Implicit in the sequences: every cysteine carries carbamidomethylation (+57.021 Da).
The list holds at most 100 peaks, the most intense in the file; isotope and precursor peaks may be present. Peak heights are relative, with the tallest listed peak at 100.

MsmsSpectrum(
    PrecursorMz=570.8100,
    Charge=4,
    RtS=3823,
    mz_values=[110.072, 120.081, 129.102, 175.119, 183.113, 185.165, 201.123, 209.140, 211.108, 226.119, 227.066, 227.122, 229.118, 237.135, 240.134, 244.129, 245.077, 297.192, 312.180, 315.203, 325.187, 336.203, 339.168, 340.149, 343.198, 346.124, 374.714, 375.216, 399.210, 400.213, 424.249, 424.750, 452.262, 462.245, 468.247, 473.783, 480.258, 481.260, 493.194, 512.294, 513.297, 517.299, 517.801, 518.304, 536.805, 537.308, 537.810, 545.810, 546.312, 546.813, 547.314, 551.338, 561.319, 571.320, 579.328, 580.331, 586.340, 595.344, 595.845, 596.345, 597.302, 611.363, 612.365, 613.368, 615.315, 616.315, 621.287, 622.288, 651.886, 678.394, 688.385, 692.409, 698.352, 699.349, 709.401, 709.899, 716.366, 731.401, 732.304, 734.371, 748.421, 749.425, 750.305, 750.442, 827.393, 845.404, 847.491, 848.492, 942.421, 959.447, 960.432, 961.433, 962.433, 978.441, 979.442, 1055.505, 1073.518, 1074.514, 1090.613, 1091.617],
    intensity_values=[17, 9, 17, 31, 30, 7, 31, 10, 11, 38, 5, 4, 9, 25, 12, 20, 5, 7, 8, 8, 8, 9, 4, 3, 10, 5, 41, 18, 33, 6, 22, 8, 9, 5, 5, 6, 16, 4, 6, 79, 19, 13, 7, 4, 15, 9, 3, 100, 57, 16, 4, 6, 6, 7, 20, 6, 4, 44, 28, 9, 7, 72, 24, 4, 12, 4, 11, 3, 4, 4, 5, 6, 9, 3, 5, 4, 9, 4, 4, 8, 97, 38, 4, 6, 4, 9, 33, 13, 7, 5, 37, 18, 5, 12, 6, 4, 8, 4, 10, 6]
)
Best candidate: EVQ[Deamidated]KFTEDLVGSVVHVLSHR - 85%
Mods: deamidation on Q3 | Molecular formula: C101H162N28O32 | Monoisotopic mass: 2279.1910 Da | Precursor error: +8.7 ppm | Matched intensity: 83% | Cleavages seen: 15 of 19 | Protein: MTOR-associated protein MEAK7 (MEAK7, Q6P9B6) | Position in protein: 125-144 | Species: Homo sapiens | Order not fixed by the main ion series: E1-V2, Q3-T6
Peak identities:
545.810  y10^2+
748.421  y6
512.294  y4
611.363  y5
546.312  y10^2+ 13C
595.344  y11^2+
374.714  y6^2+
226.119  internal VGS-18
749.425  y6 13C
960.432  b8-18
847.491  y7
399.210  y3
175.119  y1
201.123  a2
595.845  y11^2+ 13C
237.135  internal VH
612.365  y5 13C
424.249  y7^2+
244.129  internal VGS
513.297  y4 13C
961.433  b8-18 13C
375.216  y6^2+ 13C
110.072  immonium H
546.813  y10^2+ 13C2
536.805  y10-18^2+
848.492  y7 13C
517.299  y9^2+
978.441  b8
615.315  b5-18
211.108  b2-18
209.140  internal VH-28
1090.613  y10
343.198  internal VGSV
596.345  y11^2+ 13C2
229.118  b2
336.203  internal VVH
716.366  b6-18
120.081  immonium F
537.308  y10-18^2+ 13C
845.404  b7-18
424.750  y7^2+ 13C
312.180  y2
1073.518  b9-18
734.371  b6
517.801  y9^2+ 13C
493.194  internal FTED
979.442  b8 13C
400.213  y3 13C
473.783  y8^2+
1091.617  y10 13C
245.077  internal ED
227.066  internal ED-18
346.124  internal TED
468.247  b4-18
709.401  y13^2+
962.433  b8-18 13C2
709.899  y13^2+ 13C
613.368  y5 13C2
1074.514  b9-18 13C
547.314  y10^2+ 13C3
651.886  y12^2+
616.315  b5-18 13C
586.340  y11-18^2+
731.401  y6-17
227.122  internal VGS-18 13C
518.304  y9^2+ 13C2
537.810  y10-18^2+ 13C2
340.149  b3-18

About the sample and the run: Sample organism: Homo sapiens. The digest was prepared with trypsin. The experiment used HCD for fragmentation.